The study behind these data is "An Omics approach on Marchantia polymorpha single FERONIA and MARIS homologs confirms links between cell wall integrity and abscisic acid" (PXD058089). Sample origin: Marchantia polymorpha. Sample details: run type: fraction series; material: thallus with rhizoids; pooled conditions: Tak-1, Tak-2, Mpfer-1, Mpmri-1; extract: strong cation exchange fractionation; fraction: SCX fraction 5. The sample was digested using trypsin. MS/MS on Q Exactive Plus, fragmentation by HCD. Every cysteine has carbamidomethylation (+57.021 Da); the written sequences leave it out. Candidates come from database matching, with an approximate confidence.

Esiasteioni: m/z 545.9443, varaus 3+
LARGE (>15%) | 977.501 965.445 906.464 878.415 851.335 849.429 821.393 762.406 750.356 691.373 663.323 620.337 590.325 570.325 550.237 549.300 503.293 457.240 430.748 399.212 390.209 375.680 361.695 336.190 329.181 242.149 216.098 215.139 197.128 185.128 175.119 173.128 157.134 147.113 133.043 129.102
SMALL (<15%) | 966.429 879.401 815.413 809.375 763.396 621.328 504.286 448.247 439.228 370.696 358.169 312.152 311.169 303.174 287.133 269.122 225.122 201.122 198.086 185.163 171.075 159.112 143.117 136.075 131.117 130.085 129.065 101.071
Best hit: IQSQITSGACSISQR
How sure: very strong
Not ruled out: n/a
Formula: C65H114N22O25S | Calculated monoisotopic mass: 1634.8046 Da | Error: +3.9 ppm | Bonds covered: 13 of 14 | Order not shown by the fragments: I1-Q2
Peaks accounted for: 175.119 y1; 303.174 y2; 390.209 y3; 503.293 y4; 590.325 y5; 750.356 y6; 375.680 y6++; 821.393 y7; 878.415 y8; 965.445 y9; 242.149 b2; 329.181 b3; 457.240 b4; 570.325 b5; 225.122 b2-NH3; 311.169 b3-H2O; 312.152 b3-NH3; 439.228 b4-H2O; 198.086 int. SGA-H2O; 216.098 int. SGA; 101.071 imm(Q); 133.043 imm(C(cam))
Likely interfering peptide: IAGSAAATATTR [z=2] - 185.128 b2; 549.300 y5; 620.337 y6; 691.373 y7; 762.406 y8; 906.464 y10; 977.501 y11